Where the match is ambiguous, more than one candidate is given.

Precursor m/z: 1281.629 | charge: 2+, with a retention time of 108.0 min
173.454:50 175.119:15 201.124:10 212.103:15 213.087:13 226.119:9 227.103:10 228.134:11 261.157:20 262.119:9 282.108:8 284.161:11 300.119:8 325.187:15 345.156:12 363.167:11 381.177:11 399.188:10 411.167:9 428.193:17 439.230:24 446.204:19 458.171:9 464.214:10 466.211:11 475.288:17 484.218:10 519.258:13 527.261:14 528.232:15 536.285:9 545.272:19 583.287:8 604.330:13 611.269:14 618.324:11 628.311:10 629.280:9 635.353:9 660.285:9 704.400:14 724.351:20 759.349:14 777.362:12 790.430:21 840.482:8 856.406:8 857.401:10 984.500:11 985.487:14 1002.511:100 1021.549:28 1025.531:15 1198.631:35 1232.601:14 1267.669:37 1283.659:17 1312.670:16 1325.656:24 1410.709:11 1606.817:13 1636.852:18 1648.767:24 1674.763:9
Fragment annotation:
261.16 y2 +NK
475.29 y4 +TL
604.33 y5 +E
790.43 y7 +SV
1002.51 y9 +PD
1198.63 y11 +PV
1312.67 y12 +N
1636.85 y15 +PNL
262.12 b3 +GGF
363.17 b4 +T
464.21 b5 +T
984.50 y9-H2O
985.49 y9-NH3
345.16 b4-H2O
446.20 b5-H2O
545.27 b6-H2O
777.36 b8-H2O
282.11 int. PDS-H2O
300.12 int. PDS
325.19 int. PNL
399.19 int. VPDS
439.23 int. PNLN
528.23 int. PDSVE
536.29 int. PNLNP
629.28 int. PDSVET
635.35 int. PNLNPV
Call: GGFTTVMTMPNLNPVPDSVETLNK, strong
PTMs: none | Molecular formula: C111H180N28O37S2 | Calculated monoisotopic mass: 2561.2506 Da | Bond coverage: 11 of 23 | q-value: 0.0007 | Protein: Dihydroorotase (pyrC, Q8RG88) | Position in protein: 80-103 | Organism: Fusobacterium nucleatum

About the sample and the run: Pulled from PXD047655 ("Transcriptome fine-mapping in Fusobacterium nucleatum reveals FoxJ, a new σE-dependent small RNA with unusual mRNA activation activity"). In terms of species, the sample is from Fusobacterium nucleatum subsp. nucleatum ATCC 23726. Recorded for this sample: strain: ATCC 23726; material: cells; genome: NZ_CP028109.1. The protease used was trypsin. The spectra come from Orbitrap Fusion, and fragmentation was by HCD.